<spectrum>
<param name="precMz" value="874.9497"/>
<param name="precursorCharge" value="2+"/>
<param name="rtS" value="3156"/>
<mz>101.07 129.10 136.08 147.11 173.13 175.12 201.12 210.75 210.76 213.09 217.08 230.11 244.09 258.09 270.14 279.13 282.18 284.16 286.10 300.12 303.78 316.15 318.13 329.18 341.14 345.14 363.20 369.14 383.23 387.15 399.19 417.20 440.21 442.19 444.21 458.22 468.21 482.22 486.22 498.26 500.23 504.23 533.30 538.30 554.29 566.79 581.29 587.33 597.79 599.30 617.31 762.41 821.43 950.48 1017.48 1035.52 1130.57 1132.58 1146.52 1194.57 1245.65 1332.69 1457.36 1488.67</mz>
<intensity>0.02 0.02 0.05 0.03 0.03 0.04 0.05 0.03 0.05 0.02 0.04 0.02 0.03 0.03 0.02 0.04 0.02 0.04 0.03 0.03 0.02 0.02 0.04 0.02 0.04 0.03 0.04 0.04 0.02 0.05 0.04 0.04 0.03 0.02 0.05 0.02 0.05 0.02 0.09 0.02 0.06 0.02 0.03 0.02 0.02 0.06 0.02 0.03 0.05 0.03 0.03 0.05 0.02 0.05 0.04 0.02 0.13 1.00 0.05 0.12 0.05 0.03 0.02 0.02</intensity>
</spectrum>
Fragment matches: y1 +R = 175.12; y3 +ST = 363.20; y5 +AV = 533.30; y7 +TQ = 762.41; y9 +C[Carbamidomethyl]I = 1035.52; y10 +P = 1132.58; y10++ = 566.79; y11 +I = 1245.65; y12 +S = 1332.69; b2 +VT = 201.12; b3 +D = 316.15; b4 +T = 417.20; b5 +S = 504.23; b6 +I = 617.31; b4-H2O = 399.19; b5-H2O = 486.22; b6-H2O = 599.30; a2 = 173.13; int(TD) = 217.08; int(TQ) = 230.11; int(PC[Carbamidomethyl]) = 258.09; int(TDT-H2O) = 300.12; int(TDT) = 318.13; immonium Q = 101.07
Candidate: VTDTSIPC[Carbamidomethyl]ITQAVSTR (99%)
Chemical formula: C72H125N21O27S; Monoisotopic mass: 1747.8774 Da; Error: +4.2 ppm; Explained intensity: 56%; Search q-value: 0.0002; Protein: Plexin-A4-like (LOC116299887, A0A6P8IDP2); Neutral mass: 1747.885 Da; Residues whose order the peaks leave open: V1-T2, C8-I9, T10-Q11, A12-V13, S14-T15
Further peaks fit a co-eluting peptide: YPDQVEGC[Carbamidomethyl]YVYLSR (2+), giving y4 = 538.30; y8 = 1017.48; y9 = 1146.52; y12 = 1488.67

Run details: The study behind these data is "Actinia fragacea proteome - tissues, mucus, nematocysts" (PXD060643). The material is from Actinia fragacea. Sample conditions: material: nematocysts; extract: SDT buffer protein extract, trypsin digest. Digestion protease: trypsin. Instrument = Q Exactive HF.